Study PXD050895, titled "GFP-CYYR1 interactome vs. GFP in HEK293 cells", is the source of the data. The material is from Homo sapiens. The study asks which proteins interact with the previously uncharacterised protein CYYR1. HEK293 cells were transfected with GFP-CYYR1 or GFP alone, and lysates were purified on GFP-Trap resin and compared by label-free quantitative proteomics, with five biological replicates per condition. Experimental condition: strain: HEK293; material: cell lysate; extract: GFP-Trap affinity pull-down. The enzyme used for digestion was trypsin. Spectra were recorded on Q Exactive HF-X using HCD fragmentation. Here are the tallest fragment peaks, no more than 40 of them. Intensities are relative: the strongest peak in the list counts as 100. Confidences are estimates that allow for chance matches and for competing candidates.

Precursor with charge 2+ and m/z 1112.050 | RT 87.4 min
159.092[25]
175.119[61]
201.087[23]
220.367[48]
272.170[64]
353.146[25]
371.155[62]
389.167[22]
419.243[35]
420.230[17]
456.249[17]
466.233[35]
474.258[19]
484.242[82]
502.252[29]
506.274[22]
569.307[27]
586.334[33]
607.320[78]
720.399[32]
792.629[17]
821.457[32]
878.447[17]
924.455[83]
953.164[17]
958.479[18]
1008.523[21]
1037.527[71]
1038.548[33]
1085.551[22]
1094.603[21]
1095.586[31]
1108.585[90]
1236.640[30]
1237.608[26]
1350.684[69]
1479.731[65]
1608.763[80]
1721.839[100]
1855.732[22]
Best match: EATSILEENQALCTITSFPR
Chance of being right: 0.99
Modifications: none
Molecular formula: C95H155N25O34S
Bonds covered: 17 of 19
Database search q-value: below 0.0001
From protein: Glutamate--cysteine ligase catalytic subunit (GCLC, P48506)
Organism: Homo sapiens
Measured neutral mass: 2222.085 Da
Residues the ladder does not order: E1-A2, T3-S4
Peak identities: y1 175.119; b2 201.087; y2 272.170; b4-H2O 371.155; b4 389.167; y3 419.243; a5 474.258; b5-H2O 484.242; b5 502.252; y4 506.274; y5 607.320; y6 720.399; y7 821.457; y8 924.455; y9 1037.527; y10 1108.585; y11 1236.640; y12 1350.684; y13 1479.731; y14 1608.763; y15 1721.839